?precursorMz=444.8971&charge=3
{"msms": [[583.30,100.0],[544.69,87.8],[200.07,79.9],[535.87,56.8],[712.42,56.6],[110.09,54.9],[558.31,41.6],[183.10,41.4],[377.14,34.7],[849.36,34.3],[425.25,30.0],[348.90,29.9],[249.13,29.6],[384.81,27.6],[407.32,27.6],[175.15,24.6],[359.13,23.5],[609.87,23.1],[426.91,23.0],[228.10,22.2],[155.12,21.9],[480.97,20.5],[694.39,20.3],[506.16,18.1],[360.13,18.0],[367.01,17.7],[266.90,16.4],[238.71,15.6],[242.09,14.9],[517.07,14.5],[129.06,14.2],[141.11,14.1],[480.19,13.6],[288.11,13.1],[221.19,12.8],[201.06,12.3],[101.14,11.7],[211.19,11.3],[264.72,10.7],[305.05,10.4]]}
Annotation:
175.15 y1 +R
288.11 y2 +L
359.13 y3 +A
583.30 y5 +HS
712.42 y6 +E
849.36 y7 +H
425.25 y7++
609.87 y10++ +LQQ
228.10 b2 +NL
200.07 a2
110.09 imm H
Top candidate: NLQQHEHSALR 99%
Formula: C55H89N21O18
Theoretical neutral mass: 1331.6694 Da
Share of listed intensity explained: 40%
Bond coverage: 8 of 10

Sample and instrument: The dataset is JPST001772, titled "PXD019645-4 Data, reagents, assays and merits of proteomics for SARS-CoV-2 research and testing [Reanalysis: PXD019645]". Spectral libraries for DIA and PRM assays of viral proteins were also generated. enzyme=trypsin. Data were collected on Orbitrap Fusion Lumos. Expect fragment mass errors of up to 0.5 m/z.